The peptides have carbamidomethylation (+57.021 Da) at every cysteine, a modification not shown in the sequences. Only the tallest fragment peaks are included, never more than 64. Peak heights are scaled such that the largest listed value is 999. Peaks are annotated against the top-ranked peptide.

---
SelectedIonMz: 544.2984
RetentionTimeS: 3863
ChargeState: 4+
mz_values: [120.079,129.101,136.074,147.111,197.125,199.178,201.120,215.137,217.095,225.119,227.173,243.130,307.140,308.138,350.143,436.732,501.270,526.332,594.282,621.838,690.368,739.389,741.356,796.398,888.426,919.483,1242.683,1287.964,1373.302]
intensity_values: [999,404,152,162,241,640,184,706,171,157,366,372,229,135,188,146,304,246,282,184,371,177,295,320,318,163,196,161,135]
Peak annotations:
147.11 y1
307.14 y2
1242.68 y11
621.84 y11 2+
690.37 y12 2+
227.17 b2
129.10 y1-H2O
199.18 a2
350.14 internal PDH
Rank 1: ILEINPDHPIIKDLNAACK (fairly confident, 90%)
Mods: only the fixed ones
Molecular formula: C96H160N26O29S
Residues whose order the peaks leave open: E3-D7, P9-A17

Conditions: The sample was taken from Arabidopsis thaliana. Protease: trypsin. MS/MS on Orbitrap Exploris 480, fragmentation by HCD.